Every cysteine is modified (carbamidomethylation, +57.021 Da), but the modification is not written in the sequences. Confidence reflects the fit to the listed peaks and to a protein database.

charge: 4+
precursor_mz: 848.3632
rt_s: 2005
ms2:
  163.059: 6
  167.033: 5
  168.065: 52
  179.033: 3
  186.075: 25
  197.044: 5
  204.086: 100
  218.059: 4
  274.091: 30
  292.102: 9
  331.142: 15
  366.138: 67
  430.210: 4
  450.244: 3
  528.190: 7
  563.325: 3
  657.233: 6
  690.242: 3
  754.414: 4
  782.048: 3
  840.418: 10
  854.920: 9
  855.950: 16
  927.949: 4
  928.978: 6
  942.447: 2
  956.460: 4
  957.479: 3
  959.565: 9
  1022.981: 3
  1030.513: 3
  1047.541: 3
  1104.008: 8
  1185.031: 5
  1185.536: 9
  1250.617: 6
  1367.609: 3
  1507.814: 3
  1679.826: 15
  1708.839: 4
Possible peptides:
1. CGLVPVLAENYN(HexNAc4Hex5NeuAc1)K: 0.90
Mods: an N-glycan of composition HexNAc4Hex5NeuAc1 on N12
Chemical formula: C138H224N22O73S
Precursor mass error: +0.7 ppm
Intensity explained: 78%
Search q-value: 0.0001
Labelled peaks: 1047.541 -> y9, 218.059 -> b2, 331.142 -> b3, 430.210 -> b4, 1030.513 -> y9-NH3, 168.065 -> HexNAc-2H2O, 186.075 -> HexNAc-H2O, 204.086 -> HexNAc, 274.091 -> NeuAc-H2O, 292.102 -> NeuAc, 366.138 -> HexHexNAc, 528.190 -> Hex2HexNAc, 657.233 -> HexHexNAcNeuAc, 840.418 -> Y1(2+), 1022.981 -> Y3(2+), 1104.008 -> Y4(2+), 1185.031 -> Y5(2+), 1679.826 -> Y1, 1185.536 -> Y5(2+) 13C

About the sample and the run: Proteolysis was carried out with trypsin. Fragmented by HCD.